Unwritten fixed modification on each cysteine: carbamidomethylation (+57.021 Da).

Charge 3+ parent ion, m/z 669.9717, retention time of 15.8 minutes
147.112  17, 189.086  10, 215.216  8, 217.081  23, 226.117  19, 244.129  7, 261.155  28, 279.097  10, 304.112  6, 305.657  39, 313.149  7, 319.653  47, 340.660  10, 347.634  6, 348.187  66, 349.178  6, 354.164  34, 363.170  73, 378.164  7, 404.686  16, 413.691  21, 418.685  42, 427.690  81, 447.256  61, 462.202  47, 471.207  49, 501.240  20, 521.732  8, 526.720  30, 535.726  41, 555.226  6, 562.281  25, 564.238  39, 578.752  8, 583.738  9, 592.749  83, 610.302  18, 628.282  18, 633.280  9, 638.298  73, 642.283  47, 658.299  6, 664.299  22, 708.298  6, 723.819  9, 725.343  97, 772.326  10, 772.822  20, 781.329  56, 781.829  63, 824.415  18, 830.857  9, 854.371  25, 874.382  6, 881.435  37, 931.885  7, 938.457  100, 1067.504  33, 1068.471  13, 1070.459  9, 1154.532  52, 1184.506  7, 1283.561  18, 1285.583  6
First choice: GTRGEHSESEGGVYDVSNK
Probability: 99%
Close rivals: -
Elemental formula: C81H126N26O34; Error: +0.1 ppm; Matched intensity: 83%; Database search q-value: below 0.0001; Neutral mass: 2006.893 Da; Order not shown by the fragments: G1-E5
Identified fragments:
- 147.112: y1
- 261.155: y2
- 348.187: y3
- 447.256: y4
- 562.281: y5
- 824.415: y7
- 881.435: y8
- 938.457: y9
- 1067.504: y10
- 1154.532: y11
- 501.240: b5
- 638.298: b6
- 319.653: b6++
- 363.170: b7++
- 854.371: b8
- 427.690: b8++
- 471.207: b9++
- 1070.459: b10
- 535.726: b10++
- 564.238: b11++
- 592.749: b12++
- 1283.561: b13
- 642.283: b13++
- 723.819: b14++
- 781.329: b15++
- 830.857: b16++
- 874.382: b17++
- 244.129: y2-NH3
- 708.298: b7-NH3
- 354.164: b7-H2O++
- 418.685: b8-H2O++
- 462.202: b9-H2O++
- 526.720: b10-H2O++
- 583.738: b12-H2O++
- 633.280: b13-H2O++
- 772.326: b15-H2O++
- 772.822: b15-NH3++
- 610.302: a6
- 664.299: p-NH3+++
- 189.086: internal-SE-CO
- 217.081: internal-SE
- 279.097: internal-YD
- 304.112: internal-SES
- 378.164: internal-VYD
- 781.829: b15++ isotope

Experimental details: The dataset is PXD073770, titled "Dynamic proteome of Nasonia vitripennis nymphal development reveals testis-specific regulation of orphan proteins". The sample is from Nasonia vitripennis. For digestion, trypsin was used. The instrument used was Q Exactive HF.